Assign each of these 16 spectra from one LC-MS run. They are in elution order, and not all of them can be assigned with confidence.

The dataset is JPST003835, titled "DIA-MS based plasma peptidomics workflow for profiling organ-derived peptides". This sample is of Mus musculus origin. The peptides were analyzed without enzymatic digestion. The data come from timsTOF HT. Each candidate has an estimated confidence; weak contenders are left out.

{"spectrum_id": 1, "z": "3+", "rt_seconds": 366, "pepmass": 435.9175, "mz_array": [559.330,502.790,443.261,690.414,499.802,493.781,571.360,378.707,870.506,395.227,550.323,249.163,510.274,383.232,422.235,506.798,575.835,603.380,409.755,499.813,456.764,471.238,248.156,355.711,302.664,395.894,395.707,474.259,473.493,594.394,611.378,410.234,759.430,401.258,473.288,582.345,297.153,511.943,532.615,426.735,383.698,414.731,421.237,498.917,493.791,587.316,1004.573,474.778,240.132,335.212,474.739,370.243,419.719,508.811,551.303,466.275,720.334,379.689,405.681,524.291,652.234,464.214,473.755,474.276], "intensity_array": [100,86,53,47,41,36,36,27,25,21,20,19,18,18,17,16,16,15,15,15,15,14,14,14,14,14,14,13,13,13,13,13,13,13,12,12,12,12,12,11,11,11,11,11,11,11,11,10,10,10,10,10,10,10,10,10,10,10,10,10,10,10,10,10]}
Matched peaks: {"559.330": "y11++", "502.790": "y10++", "690.414": "y7", "493.781": "y10-H2O++", "550.323": "y11-H2O++", "603.380": "y6", "409.755": "y8++", "248.156": "y2", "1004.573": "y10", "474.778": "y9++ iso1", "474.276": "y9++"}
Proposed peptide: STLGEKSGKGLKT (secure)
Calculated monoisotopic mass: 1304.7300 Da; Precursor mass error: +0.5 ppm; Intensity explained: 32%; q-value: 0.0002

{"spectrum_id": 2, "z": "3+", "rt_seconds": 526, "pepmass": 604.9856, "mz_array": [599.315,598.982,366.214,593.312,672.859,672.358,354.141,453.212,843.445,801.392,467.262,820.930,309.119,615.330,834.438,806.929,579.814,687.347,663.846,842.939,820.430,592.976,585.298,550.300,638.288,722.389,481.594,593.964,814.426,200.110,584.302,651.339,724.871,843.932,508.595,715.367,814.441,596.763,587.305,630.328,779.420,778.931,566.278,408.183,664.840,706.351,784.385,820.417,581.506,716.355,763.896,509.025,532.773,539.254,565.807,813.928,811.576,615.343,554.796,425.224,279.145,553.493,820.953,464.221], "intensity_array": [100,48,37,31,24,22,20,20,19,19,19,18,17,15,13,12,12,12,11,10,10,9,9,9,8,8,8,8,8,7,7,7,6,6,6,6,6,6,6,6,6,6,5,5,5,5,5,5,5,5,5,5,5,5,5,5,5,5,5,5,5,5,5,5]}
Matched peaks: {"599.315": "prec-NH3+++", "598.982": "prec-H2O+++", "366.214": "y3", "672.859": "y12++ iso1", "672.358": "y12++", "354.141": "b4-NH3", "453.212": "b5-NH3", "843.445": "y16++ iso1", "801.392": "y7", "467.262": "y4", "820.930": "b16-NH3++", "615.330": "y11++", "834.438": "y16-NH3++", "579.814": "y10++", "687.347": "y6", "663.846": "y12-NH3++", "842.939": "y16++", "820.430": "b16-H2O++", "638.288": "b7-NH3", "814.426": "y15++", "715.367": "b14-H2O++", "630.328": "y5", "566.278": "b6-H2O", "664.840": "b13-H2O++", "763.896": "b15-H2O++", "554.796": "b11-H2O++"}
Proposed peptide: QGANVNAKTKNGYTPLH (secure)
Calculated monoisotopic mass: 1811.9278 Da; Precursor mass error: +3.9 ppm; Intensity explained: 64%; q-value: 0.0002

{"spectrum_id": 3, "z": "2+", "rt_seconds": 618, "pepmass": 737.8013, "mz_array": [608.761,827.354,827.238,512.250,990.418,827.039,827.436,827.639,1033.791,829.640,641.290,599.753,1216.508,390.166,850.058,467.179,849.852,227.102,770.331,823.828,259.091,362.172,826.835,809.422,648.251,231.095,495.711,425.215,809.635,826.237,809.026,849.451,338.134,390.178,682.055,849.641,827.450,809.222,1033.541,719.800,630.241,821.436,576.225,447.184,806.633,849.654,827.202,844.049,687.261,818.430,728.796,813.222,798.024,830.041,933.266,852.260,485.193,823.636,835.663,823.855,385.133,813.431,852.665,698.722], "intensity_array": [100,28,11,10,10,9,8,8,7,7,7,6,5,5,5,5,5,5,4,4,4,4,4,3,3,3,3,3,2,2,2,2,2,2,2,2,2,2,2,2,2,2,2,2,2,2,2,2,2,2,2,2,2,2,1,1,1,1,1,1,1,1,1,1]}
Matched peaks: {"608.761": "y10++", "827.354": "y7", "512.250": "y4", "990.418": "y8", "641.290": "y5", "599.753": "y10-H2O++", "1216.508": "y10", "390.166": "internal-PEY", "467.179": "b4-H2O", "227.102": "internal-EP", "770.331": "y6", "259.091": "b2", "648.251": "b5", "231.095": "a2", "495.711": "y8++", "425.215": "y3", "338.134": "b3-H2O", "630.241": "b5-H2O", "447.184": "internal-PEYG", "687.261": "b6-H2O", "728.796": "prec-H2O++", "485.193": "b4"}
Proposed peptide: EEPEYGEESRSY (secure)
Calculated monoisotopic mass: 1473.5896 Da; Precursor mass error: -1.0 ppm; Intensity explained: 62%; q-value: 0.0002

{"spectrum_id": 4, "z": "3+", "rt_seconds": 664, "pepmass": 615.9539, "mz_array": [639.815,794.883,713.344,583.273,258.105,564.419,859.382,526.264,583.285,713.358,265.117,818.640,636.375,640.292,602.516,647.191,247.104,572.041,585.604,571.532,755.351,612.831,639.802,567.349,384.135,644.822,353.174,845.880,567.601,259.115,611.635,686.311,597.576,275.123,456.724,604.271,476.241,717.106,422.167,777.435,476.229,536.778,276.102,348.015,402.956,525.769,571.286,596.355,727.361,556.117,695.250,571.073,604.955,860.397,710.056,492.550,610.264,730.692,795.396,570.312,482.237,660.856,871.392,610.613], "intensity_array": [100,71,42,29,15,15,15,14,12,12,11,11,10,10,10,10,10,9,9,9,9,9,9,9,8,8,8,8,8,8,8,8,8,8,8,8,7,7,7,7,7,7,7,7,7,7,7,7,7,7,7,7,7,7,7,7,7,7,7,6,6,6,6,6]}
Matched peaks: {"639.815": "y11++", "794.883": "y13++", "713.344": "y12++", "583.273": "y10++", "258.105": "b3", "845.880": "b15++", "275.123": "y2-H2O", "482.237": "y8++"}
Proposed peptide: GAEYFLDSQNGDKKHH (probable)
Calculated monoisotopic mass: 1844.8442 Da; Precursor mass error: -2.3 ppm; Intensity explained: 37%; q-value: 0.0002

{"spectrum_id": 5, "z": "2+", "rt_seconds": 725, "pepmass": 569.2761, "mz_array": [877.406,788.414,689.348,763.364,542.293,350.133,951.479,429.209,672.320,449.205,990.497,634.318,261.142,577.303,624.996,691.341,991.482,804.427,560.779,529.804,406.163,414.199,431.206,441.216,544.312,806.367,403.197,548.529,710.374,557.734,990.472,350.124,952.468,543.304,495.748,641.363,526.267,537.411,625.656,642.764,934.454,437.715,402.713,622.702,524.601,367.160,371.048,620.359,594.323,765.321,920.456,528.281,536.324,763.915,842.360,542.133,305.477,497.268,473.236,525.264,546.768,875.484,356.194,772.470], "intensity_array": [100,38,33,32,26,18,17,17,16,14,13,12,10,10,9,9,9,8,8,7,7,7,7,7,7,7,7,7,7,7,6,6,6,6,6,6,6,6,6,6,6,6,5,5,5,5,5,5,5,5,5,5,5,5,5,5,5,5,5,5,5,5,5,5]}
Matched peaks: {"877.406": "b8", "788.414": "y7", "689.348": "y6", "763.364": "b7", "350.133": "b3", "951.479": "y8", "429.209": "internal-KGEN", "672.320": "y6-NH3", "449.205": "b4", "990.497": "b9", "634.318": "b6", "261.142": "y2", "577.303": "b5", "414.199": "internal-GENL", "495.748": "b9++", "934.454": "y8-NH3"}
Proposed peptide: ADYVKGENLE (secure)
Calculated monoisotopic mass: 1136.5350 Da; Precursor mass error: +2.4 ppm; Intensity explained: 53%; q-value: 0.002

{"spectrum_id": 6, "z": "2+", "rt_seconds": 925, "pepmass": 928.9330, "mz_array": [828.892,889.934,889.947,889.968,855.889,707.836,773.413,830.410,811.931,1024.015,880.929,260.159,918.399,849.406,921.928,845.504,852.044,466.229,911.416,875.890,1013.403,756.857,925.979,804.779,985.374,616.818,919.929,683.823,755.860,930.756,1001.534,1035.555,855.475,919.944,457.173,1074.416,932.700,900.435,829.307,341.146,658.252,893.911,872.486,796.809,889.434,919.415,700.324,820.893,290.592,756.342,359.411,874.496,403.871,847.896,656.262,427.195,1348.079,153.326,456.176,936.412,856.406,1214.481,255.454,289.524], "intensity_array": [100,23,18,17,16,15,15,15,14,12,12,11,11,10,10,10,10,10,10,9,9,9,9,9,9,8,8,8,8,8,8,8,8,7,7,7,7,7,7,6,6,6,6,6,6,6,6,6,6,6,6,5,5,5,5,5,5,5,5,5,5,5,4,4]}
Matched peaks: {"828.892": "y15++", "855.889": "b16++", "773.413": "y6", "260.159": "y2", "985.374": "b10", "919.929": "prec-H2O++", "1001.534": "y8", "341.146": "internal-PGAD", "872.486": "y7", "656.262": "b7", "456.176": "internal-PGADD"}
Proposed peptide: AEPGADDAEEVEQKQLQ (probable)
Calculated monoisotopic mass: 1855.8436 Da; Precursor mass error: +4.2 ppm; Intensity explained: 30%; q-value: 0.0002

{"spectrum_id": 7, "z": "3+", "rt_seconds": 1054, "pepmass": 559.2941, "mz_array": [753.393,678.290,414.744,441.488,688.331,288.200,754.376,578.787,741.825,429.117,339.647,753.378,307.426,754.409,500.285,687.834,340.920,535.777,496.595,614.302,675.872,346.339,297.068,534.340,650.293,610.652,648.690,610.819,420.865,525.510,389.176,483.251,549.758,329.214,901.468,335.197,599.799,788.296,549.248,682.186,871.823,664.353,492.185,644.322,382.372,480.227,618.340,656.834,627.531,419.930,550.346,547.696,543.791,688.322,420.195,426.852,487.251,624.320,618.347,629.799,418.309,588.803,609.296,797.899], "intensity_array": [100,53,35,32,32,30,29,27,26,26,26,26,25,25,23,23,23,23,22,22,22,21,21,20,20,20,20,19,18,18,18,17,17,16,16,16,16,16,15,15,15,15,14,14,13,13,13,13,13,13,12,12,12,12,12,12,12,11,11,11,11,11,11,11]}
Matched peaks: {"414.744": "y8++", "753.378": "y14++", "543.791": "y10++", "618.347": "y6"}
Proposed peptide: AVPGHQEEPLAKSAEL (probable)
Calculated monoisotopic mass: 1674.8577 Da; Precursor mass error: +1.7 ppm; Intensity explained: 6%; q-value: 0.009

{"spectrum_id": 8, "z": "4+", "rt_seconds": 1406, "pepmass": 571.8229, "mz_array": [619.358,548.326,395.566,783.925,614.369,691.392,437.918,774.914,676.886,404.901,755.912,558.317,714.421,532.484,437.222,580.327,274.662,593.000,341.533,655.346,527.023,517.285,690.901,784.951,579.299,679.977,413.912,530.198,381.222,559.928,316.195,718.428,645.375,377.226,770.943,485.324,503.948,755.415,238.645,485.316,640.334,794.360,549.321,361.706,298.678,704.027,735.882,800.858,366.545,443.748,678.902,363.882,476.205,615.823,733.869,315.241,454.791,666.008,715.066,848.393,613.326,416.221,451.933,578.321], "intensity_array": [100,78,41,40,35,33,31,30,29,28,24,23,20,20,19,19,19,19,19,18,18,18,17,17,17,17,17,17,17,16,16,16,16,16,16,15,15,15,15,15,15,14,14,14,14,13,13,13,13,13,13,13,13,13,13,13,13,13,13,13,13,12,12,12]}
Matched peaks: {"619.358": "y5", "548.326": "y4", "783.925": "b14++", "614.369": "b5", "774.914": "b14-H2O++", "404.901": "b10+++", "755.912": "b13++ iso1", "558.317": "b9++", "274.662": "y4++", "690.901": "b12++", "381.222": "b6++", "718.428": "y6", "503.948": "b13+++", "755.415": "b13++", "485.316": "b4", "549.321": "b9-H2O++", "298.678": "b5-H2O++", "443.748": "y8-H2O++"}
Proposed peptide: RSLKEFPRTPPAEGVAPRLY (secure)
Calculated monoisotopic mass: 2283.2488 Da; Precursor mass error: +6.0 ppm; Intensity explained: 40%; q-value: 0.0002

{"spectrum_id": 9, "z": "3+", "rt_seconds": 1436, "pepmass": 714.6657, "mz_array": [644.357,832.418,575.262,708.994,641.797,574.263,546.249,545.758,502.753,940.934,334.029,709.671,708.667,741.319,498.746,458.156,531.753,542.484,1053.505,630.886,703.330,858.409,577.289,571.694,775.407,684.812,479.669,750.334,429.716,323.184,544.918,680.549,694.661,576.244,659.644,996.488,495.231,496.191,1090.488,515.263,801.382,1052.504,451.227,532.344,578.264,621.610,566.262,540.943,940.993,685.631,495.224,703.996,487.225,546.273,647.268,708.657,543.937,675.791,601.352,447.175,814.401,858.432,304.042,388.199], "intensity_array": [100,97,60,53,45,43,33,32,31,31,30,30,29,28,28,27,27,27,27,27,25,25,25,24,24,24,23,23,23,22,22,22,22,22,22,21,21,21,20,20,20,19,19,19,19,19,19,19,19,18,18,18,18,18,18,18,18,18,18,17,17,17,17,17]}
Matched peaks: {"644.357": "y5", "832.418": "y7", "708.994": "prec-NH3+++", "574.263": "b13++", "545.758": "b12++", "708.667": "prec-H2O+++", "741.319": "b16-NH3++", "858.409": "b10", "577.289": "y10++", "775.407": "y6", "1090.488": "b12", "515.263": "b6", "801.382": "b9", "1052.504": "y9", "495.224": "b11++", "647.268": "b14-NH3++", "675.791": "b15-NH3++", "388.199": "y6++"}
Proposed peptide: GSNKGASQAGMTGYGMPRQIM (probable)
Calculated monoisotopic mass: 2140.9816 Da; Precursor mass error: -3.0 ppm; Intensity explained: 36%; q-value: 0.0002

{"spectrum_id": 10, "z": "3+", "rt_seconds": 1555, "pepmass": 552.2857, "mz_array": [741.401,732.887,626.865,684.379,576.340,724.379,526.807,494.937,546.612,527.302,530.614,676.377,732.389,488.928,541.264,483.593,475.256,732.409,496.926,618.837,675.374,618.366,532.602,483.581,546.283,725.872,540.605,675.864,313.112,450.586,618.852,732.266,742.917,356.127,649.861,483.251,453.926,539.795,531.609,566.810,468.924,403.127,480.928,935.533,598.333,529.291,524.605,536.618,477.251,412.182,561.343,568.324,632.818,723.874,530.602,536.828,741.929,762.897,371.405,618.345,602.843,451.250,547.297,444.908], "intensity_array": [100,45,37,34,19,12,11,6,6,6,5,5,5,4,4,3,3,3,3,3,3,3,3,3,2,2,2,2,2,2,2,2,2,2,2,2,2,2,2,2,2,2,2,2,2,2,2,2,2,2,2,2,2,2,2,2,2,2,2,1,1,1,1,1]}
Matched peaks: {"741.401": "y12++", "732.887": "y12-NH3++", "626.865": "y10++", "684.379": "y11++", "576.340": "y9++", "526.807": "y8++", "546.612": "prec-NH3+++", "732.389": "y12-H2O++", "675.374": "y11-H2O++", "546.283": "prec-H2O+++", "675.864": "y11-NH3++", "403.127": "b3"}
Proposed peptide: [+42.0106]-MNDTVTIRTRKFM (uncertain); or [+42.0106]-MNDTVTLRTRKFM (uncertain)

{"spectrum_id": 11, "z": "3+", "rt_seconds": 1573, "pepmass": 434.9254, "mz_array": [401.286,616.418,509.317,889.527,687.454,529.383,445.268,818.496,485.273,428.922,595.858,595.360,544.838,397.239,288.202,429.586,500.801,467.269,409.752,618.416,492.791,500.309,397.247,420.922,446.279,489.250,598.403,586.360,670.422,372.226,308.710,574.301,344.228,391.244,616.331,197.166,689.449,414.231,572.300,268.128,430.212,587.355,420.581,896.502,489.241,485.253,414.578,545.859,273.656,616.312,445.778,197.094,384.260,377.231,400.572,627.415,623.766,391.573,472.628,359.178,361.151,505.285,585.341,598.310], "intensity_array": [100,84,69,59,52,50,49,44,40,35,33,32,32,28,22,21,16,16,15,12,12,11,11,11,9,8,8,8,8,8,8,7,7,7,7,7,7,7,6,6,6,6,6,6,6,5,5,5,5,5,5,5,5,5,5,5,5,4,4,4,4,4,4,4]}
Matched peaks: {"509.317": "y9++", "889.527": "y8", "687.454": "y6", "445.268": "y8++", "818.496": "y7", "485.273": "b5", "428.922": "prec-H2O+++", "500.801": "y9-NH3++", "467.269": "b5-H2O", "409.752": "y7++", "500.309": "y4-NH3", "670.422": "y6-NH3", "344.228": "y6++", "414.231": "b4", "268.128": "b3-H2O", "616.312": "b6", "598.310": "b6-H2O"}
Proposed peptide: GDIKAMLGLTKR (probable)
Calculated monoisotopic mass: 1301.7489 Da; Precursor mass error: +4.2 ppm; Intensity explained: 41%; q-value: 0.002

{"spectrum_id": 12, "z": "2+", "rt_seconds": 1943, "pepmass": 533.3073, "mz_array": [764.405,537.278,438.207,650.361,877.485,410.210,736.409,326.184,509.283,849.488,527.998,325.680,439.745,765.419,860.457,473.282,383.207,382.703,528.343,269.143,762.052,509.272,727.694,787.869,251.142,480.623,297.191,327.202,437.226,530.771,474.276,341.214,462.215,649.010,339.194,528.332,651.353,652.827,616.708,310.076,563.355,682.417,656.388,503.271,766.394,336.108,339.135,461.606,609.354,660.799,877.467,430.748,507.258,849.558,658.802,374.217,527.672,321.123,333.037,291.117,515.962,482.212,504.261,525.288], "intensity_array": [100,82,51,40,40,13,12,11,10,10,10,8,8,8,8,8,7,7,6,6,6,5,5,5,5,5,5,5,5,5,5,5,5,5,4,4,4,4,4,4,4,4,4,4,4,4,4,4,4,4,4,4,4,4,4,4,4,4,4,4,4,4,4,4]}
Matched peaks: {"764.405": "b7", "537.278": "b5", "438.207": "b4", "650.361": "b6", "877.485": "b8", "410.210": "a4", "736.409": "a7", "509.283": "a5", "849.488": "a8", "325.680": "b6++", "860.457": "b8-NH3", "382.703": "b7++", "269.143": "b5++", "327.202": "internal-VIN", "341.214": "internal-INL", "339.135": "b3"}
Proposed peptide: HSNVVINLIG (secure)
Calculated monoisotopic mass: 1064.5978 Da; Precursor mass error: +2.1 ppm; Intensity explained: 63%; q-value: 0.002

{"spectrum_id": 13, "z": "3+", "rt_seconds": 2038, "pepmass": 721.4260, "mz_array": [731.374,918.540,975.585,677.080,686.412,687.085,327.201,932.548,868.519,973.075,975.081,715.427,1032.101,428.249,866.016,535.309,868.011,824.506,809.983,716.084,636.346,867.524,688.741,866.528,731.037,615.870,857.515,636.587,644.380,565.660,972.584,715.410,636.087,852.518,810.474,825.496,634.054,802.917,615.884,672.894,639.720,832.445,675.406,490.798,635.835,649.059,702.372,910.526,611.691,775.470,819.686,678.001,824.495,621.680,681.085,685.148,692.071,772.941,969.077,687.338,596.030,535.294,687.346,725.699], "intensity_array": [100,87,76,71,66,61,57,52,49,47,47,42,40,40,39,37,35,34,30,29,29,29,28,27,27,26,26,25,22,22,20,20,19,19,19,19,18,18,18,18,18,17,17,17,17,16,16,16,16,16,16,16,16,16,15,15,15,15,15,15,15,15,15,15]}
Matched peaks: {"918.540": "y18++", "975.585": "y19++ iso1", "327.201": "b3", "932.548": "y10", "868.519": "y17++ iso1", "975.081": "y19++", "715.427": "prec-H2O+++", "1032.101": "y20++", "428.249": "b4", "535.309": "y11++", "868.011": "y17++", "615.870": "b11++", "857.515": "y9-H2O", "644.380": "b12++", "972.584": "b19++", "675.406": "y7", "490.798": "b9++", "824.495": "y16++", "772.941": "b15++"}
Proposed peptide: VNITSPVRLIHGTVGKSALLS (secure)
Calculated monoisotopic mass: 2161.2583 Da; Precursor mass error: -1.0 ppm; Intensity explained: 39%; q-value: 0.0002

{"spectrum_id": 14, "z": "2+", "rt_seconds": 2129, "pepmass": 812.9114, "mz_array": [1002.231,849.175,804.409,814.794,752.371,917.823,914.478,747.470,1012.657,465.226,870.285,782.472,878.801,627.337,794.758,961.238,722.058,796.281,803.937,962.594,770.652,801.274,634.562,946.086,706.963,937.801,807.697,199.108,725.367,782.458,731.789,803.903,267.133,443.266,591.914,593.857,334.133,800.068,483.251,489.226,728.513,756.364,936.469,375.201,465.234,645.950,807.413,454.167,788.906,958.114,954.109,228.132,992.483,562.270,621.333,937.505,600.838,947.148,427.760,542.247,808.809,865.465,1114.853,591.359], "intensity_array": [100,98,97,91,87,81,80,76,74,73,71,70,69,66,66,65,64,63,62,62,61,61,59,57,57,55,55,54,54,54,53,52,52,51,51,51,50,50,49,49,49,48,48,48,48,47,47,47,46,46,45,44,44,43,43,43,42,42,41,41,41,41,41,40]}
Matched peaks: {"804.409": "prec-H2O++ iso1", "752.371": "y6", "803.903": "prec-H2O++", "267.133": "y2", "375.201": "b3", "465.234": "y4", "228.132": "b2", "621.333": "y5", "865.465": "y7"}
Proposed peptide: QVFGEQALMRPTTF (probable)
Calculated monoisotopic mass: 1623.8079 Da; Precursor mass error: +0.2 ppm; Intensity explained: 14%; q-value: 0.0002

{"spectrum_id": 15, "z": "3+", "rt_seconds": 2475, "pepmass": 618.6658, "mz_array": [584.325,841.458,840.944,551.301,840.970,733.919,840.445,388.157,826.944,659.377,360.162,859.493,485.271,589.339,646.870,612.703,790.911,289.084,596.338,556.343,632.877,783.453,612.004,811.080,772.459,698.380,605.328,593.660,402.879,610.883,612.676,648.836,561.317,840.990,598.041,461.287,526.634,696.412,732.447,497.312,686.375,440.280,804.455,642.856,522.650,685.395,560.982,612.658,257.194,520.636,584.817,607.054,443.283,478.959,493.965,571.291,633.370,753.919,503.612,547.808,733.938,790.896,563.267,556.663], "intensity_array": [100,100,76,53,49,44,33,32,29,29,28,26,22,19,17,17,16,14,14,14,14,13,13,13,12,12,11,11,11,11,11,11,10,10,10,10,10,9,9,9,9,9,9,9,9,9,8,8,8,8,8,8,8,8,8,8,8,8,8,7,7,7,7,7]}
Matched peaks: {"840.970": "y16++", "733.919": "y14++", "840.445": "b15++", "388.157": "b3", "659.377": "y7", "360.162": "a3", "859.493": "y9", "790.911": "b14++", "289.084": "b2", "596.338": "y12++", "783.453": "y15++", "772.459": "y8", "561.317": "y16+++ iso1", "461.287": "internal-FKKG", "560.982": "y16+++", "612.658": "prec-H2O+++"}
Proposed peptide: [+42.0106]-MDVFKKGFSIAKEGVVG (secure)
Calculated monoisotopic mass: 1852.9757 Da; Precursor mass error: -0.1 ppm; Intensity explained: 30%; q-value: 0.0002

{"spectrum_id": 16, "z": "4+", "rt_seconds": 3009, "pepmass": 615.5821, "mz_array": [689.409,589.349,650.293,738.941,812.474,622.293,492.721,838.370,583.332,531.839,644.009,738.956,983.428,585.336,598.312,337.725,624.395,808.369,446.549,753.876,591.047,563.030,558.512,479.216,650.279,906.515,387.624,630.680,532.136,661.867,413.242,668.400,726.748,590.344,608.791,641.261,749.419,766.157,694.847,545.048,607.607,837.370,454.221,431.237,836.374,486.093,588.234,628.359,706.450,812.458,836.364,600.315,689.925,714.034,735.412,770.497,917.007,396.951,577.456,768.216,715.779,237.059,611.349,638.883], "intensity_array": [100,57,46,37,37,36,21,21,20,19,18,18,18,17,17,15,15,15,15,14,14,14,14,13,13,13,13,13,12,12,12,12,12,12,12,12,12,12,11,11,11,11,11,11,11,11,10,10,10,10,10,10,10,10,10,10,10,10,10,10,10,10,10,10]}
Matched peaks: {"689.409": "y11++", "589.349": "y9++", "650.293": "b5", "738.941": "y12++", "812.474": "y13++", "622.293": "a5", "531.839": "y8++", "983.428": "b7", "808.369": "a6", "837.370": "b6 iso1", "836.374": "b6", "638.883": "y10++"}
Proposed peptide: RQDSYWFVTVDYLLEKLRK (probable)
Calculated monoisotopic mass: 2458.3009 Da; Precursor mass error: -0.6 ppm; Intensity explained: 38%; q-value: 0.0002